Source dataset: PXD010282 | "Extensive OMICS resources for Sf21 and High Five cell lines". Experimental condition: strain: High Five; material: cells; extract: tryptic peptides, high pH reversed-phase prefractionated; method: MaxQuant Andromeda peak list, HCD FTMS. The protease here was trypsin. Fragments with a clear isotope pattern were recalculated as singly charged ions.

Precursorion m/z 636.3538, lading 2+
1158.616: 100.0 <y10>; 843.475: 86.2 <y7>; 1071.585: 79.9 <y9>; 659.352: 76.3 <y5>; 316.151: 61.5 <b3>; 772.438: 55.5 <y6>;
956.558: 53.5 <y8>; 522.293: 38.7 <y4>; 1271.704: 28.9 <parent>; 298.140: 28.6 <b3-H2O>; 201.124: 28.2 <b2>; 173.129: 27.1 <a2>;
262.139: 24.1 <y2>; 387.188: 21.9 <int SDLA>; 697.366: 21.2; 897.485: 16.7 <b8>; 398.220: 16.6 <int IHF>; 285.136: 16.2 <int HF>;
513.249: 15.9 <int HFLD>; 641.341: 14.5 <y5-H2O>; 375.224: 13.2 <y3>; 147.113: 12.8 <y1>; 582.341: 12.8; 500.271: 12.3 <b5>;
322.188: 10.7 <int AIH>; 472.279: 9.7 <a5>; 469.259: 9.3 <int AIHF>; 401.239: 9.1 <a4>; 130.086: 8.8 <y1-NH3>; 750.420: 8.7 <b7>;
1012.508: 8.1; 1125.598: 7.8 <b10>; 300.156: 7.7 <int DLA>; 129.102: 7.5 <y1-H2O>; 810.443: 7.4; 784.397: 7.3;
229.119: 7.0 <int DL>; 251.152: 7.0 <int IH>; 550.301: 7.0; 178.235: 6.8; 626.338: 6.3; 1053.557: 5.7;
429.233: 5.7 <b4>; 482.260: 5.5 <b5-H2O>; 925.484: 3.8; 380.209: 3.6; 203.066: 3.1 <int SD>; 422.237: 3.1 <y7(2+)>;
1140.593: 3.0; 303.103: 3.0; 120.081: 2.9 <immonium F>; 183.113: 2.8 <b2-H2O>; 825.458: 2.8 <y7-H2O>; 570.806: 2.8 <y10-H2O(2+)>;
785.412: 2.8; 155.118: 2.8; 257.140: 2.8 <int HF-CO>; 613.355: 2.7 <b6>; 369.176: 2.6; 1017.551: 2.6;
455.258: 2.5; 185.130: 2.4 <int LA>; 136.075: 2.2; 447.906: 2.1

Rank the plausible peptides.
LSDLAIHFLDK
Match probability: 0.99

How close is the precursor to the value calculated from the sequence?
Computed m/z 636.3533, giving +0.7 ppm error.